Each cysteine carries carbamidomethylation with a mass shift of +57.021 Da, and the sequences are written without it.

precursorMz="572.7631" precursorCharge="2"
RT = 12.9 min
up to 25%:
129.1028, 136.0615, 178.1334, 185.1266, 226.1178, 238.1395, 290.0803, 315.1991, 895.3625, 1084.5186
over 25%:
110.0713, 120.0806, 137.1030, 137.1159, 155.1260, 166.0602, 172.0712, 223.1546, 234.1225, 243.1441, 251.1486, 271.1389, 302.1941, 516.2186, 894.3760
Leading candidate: LHCESESFK(+8), probability 99%
Error: +0.6 ppm
Share of listed intensity explained: 56%
Protein match: DNA-directed RNA polymerases I, II, and III subunit RPABC3 (POLR2H, P52434)
Taxon: Homo sapiens
Order not fixed by the main ion series: C3-S7
Annotated peaks:
- y1, 155.1260
- y2, 302.1941
- y7, 894.3760
- y8²⁺, 516.2186
- b2, 251.1486
- y1-H2O, 137.1159
- a2, 223.1546
- int. CE, 290.0803
- imm(H), 110.0713
- imm(F), 120.0806

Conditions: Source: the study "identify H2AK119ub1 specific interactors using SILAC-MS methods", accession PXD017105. Sample species: Homo sapiens. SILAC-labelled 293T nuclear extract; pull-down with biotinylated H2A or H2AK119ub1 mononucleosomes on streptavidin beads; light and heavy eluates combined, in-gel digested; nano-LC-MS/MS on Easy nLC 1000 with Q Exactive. Conditions of this sample: strain: HEK293T; material: nuclear extract pull-down; extract: mononucleosome pull-down, in-gel digest; bait: H2AK119ub1 mononucleosome and unmodified H2A mononucleosome mixed. Enzymatic digestion was performed using trypsin. The instrument in this experiment was Q Exactive; ions were fragmented by HCD.